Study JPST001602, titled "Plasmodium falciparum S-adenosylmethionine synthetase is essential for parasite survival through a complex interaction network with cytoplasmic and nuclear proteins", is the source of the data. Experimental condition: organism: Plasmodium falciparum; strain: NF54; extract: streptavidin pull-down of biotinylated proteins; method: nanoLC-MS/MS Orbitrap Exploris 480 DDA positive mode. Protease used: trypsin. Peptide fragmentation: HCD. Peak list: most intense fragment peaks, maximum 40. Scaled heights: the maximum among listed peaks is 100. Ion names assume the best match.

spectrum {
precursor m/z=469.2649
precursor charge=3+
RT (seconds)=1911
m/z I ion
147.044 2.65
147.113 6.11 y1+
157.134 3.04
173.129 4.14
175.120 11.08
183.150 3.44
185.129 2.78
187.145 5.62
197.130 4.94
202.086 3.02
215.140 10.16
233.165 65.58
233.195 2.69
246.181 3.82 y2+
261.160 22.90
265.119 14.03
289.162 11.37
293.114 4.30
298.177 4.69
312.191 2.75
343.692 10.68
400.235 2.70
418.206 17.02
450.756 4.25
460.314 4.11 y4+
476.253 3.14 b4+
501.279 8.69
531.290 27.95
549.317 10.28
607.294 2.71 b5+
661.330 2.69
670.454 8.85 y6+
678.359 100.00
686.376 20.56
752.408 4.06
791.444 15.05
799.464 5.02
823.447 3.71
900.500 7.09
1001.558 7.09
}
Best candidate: AKEFMEPLTLVK (90%)
Modifications: none; Calculated monoisotopic mass: 1404.7687 Da; Error: +3.0 ppm; Matched intensity: 6%; Measured neutral mass: 1404.773 Da
Probably co-isolated: FLFIENR, 2+, precursor 469.76. Ions: y1+ 175.120, b2+ 261.160, y2+ 289.162, y3+ 418.206, y4+ 531.290, y5+ 678.359, y6+ 791.444